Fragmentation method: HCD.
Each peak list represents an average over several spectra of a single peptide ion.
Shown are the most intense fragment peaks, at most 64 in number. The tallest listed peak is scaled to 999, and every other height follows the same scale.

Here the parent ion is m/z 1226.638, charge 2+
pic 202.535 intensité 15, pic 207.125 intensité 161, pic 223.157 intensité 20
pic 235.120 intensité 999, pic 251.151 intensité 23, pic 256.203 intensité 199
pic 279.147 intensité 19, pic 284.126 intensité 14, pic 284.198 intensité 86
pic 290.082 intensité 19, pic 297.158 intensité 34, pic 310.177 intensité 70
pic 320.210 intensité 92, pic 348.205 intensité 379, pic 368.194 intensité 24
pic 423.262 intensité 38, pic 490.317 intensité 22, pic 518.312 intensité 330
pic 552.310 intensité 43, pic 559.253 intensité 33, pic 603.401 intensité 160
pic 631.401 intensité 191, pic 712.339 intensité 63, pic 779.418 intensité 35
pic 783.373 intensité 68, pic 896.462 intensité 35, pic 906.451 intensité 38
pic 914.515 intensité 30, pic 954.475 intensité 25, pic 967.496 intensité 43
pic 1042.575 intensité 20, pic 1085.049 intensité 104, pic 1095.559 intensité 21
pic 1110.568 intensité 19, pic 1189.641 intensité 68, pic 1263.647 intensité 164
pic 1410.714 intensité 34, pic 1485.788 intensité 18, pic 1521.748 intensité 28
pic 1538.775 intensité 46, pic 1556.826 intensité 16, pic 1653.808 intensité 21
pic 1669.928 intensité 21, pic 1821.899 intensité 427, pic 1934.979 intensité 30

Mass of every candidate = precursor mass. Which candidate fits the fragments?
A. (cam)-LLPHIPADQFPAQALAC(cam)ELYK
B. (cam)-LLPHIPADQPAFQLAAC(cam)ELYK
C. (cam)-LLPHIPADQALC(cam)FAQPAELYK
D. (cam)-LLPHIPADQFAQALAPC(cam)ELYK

A ((cam)-LLPHIPADQFPAQALAC(cam)ELYK). Compare the matched b and y ions: 24 for A, 20 for B, 14 for C and 17 for D.

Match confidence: 0.98
Marked peaks: 207.125 int. PH-CO; 223.157 int. HI-CO; 235.120 int. PH; 251.151 int. HI; 256.203 a2; 284.126 int. PAD; 284.198 b2; 290.082 int. C(cam)E; 297.158 int. PAQ; 310.177 y2; 348.205 int. LPH; 368.194 int. PAQA; 423.262 y3; 490.317 a4; 518.312 b4; 552.310 y4; 559.253 int. PADQF; 603.401 a5; 631.401 b5; 712.339 y5; 783.373 y6; 896.462 y7; 914.515 b8; 967.496 y8; 1042.575 b9; 1085.049 y19 2+; 1095.559 y9; 1189.641 b10; 1263.647 y11; 1410.714 y12; 1485.788 b13; 1521.748 y13-NH3; 1538.775 y13; 1556.826 b14; 1653.808 y14; 1669.928 b15; 1821.899 y16; 1934.979 y17